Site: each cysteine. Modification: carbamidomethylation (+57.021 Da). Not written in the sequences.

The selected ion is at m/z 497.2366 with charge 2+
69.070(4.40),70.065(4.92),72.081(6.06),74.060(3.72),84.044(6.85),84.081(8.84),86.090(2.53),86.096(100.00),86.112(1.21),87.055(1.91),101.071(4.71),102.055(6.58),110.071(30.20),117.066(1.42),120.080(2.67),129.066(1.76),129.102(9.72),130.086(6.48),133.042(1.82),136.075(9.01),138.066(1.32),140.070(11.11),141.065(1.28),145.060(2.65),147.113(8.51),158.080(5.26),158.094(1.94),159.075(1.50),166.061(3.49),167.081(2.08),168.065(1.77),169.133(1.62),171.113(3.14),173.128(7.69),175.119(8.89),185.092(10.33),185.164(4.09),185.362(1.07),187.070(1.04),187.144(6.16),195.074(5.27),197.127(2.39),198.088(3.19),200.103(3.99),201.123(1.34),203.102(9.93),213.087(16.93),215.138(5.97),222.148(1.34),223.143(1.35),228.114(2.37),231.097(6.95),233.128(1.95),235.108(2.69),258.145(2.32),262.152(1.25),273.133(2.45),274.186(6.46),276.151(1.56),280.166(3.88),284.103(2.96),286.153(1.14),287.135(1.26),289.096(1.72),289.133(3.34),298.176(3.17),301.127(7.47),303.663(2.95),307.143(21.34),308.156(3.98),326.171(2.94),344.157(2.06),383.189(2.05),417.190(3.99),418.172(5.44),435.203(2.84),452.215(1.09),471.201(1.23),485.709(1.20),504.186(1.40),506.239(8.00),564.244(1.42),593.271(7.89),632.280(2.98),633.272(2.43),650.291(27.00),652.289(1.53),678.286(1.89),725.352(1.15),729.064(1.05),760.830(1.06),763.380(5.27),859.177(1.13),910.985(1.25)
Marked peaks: 74.060 (Imm-T) | 84.044 (Imm-E-H2O) | 84.081 (Imm-K-NH3) | 86.096 (Imm-L/I) | 101.071 (Imm-Q) | 102.055 (a1) | 117.066 (internal GS-CO) | 129.102 (y1-H2O) | 130.086 (y1-NH3) | 133.042 (Imm-C(cam)) | 141.065 (internal SA-H2O) | 145.060 (internal GS) | 147.113 (y1) | 159.075 (internal SA) | 171.113 (internal IG) | 187.144 (internal TI-CO) | 197.127 (internal TI-H2O) | 200.103 (internal AQ) | 203.102 (a2) | 213.087 (b2-H2O) | 215.138 (internal TI) | 231.097 (b2) | 258.145 (internal IGS) | 287.135 (internal SAQ) | 289.096 (internal QC) | 289.133 (y2-H2O) | 307.143 (y2) | 326.171 (b3-H2O) | 344.157 (internal GSAQ) | 383.189 (b4-H2O) | 417.190 (y3-H2O) | 418.172 (y3-NH3) | 435.203 (y3) | 506.239 (y4) | 593.271 (y5) | 632.280 (y6-H2O) | 633.272 (y6-NH3) | 650.291 (y6) | 763.380 (y7)
Peptide: ETIGSAQCK
Probability: 0.99
Competing matches: -
Modifications: only the fixed ones
Share of listed intensity explained: 62%
Bond coverage: 7 of 8
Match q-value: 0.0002
From protein: Pericentriolar material 1 protein (PCM1, Q15154)
Position in protein: 164-172
Neutral mass: 992.459 Da
Order not shown by the fragments: E1-T2

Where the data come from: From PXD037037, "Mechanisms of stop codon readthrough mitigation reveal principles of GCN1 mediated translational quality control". Species listed for the study: Caenorhabditis elegans and Homo sapiens. The proteins had been digested by trypsin. For these measurements the instrument was Q Exactive HF and fragmentation was done by HCD.